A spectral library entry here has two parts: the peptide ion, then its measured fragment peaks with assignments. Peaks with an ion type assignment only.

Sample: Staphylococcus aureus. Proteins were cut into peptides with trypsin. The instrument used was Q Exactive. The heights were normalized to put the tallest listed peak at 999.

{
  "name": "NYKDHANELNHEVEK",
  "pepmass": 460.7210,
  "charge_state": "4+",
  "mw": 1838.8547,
  "ions": {"129.10": [807, "y1-H2O"], "130.09": [551, "y1-NH3"], "136.08": [999, "imm(Y)"], "147.11": [755, "y1"], "250.12": [593, "a2"], "258.14": [334, "y2-H2O"], "329.65": [313, "b5++"], "504.27": [305, "y4"], "641.32": [464, "y5"], "660.32": [295, "y11++"], "755.37": [391, "y6"], "868.44": [336, "y7"], "1434.66": [535, "y12"], "1562.76": [676, "y13"], "1725.82": [717, "y14"]}
}
Confidence: very strong, 99%

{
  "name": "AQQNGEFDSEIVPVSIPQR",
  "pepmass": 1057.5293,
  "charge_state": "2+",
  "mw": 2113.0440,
  "ions": {"175.12": [25, "y1"], "200.10": [47, "b2"], "383.20": [58, "y3-NH3"], "400.23": [335, "y3"], "513.31": [51, "y4"], "600.35": [99, "y5"], "611.24": [35, "b6-NH3"], "628.27": [46, "b6"], "778.46": [26, "y7-H2O"], "796.47": [999, "y7"], "895.53": [231, "y8"], "1008.62": [87, "y9"], "1089.41": [30, "b10-NH3"], "1219.52": [28, "b11"], "1224.69": [87, "y11"], "1318.59": [53, "b12"], "1339.72": [89, "y12"], "1486.79": [90, "y13"], "1672.86": [31, "y15"], "1786.90": [42, "y16"]}
}
Confidence: very strong, 99%